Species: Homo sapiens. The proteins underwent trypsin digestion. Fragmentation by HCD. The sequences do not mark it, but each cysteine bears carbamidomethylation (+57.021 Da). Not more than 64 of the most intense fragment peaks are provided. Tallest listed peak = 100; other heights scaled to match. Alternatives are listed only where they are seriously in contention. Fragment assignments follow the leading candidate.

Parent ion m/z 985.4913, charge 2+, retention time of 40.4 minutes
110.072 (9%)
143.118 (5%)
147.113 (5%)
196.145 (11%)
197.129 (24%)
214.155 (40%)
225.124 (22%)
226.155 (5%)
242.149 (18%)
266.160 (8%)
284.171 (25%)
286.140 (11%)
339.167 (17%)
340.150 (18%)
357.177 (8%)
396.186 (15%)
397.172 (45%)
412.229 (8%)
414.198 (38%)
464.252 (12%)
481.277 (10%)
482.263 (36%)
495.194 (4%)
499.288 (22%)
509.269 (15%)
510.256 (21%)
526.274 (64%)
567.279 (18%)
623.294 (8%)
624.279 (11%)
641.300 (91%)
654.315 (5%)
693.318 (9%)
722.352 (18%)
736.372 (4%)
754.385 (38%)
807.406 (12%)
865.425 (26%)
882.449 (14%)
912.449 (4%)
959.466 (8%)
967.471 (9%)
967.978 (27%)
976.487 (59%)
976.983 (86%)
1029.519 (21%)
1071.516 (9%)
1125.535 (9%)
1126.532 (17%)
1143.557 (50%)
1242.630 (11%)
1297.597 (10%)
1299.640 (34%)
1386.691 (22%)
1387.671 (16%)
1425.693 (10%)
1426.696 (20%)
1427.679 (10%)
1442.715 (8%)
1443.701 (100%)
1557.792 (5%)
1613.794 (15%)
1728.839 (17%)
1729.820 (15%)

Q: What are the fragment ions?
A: 110.07 immonium H, 147.11 y1, 214.16 a2, 225.12 b2-NH3, 242.15 b2, 266.16 y2-H2O, 284.17 y2, 286.14 int. IDG, 339.17 b3-H2O, 340.15 b3-NH3, 357.18 b3, 396.19 b4-H2O, 397.17 b4-NH3, 412.23 y3, 414.20 b4, 495.19 int. N[Deamidated]NQH, 509.27 b5-H2O, 510.26 b5-NH3, 526.27 y4, 567.28 b6-NH3, 624.28 y5-NH3, 641.30 y5, 654.32 b7-NH3, 722.35 y13++, 754.39 y6, 807.41 y15++, 865.43 y7-NH3, 882.45 y7, 912.45 b17++, 976.49 parent-H2O++, 976.98 parent-NH3++, 1029.52 y8, 1071.52 b11-NH3, 1126.53 y9-NH3, 1143.56 y9, 1242.63 y10, 1299.64 y11, 1386.69 y12, 1425.69 y13-H2O, 1426.70 b14-H2O, 1427.68 b14-NH3, 1443.70 y13, 1613.79 y15, 1728.84 y16

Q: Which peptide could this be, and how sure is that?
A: QIDGIGSGVNFQLN[Deamidated]NQHK, confident, 99%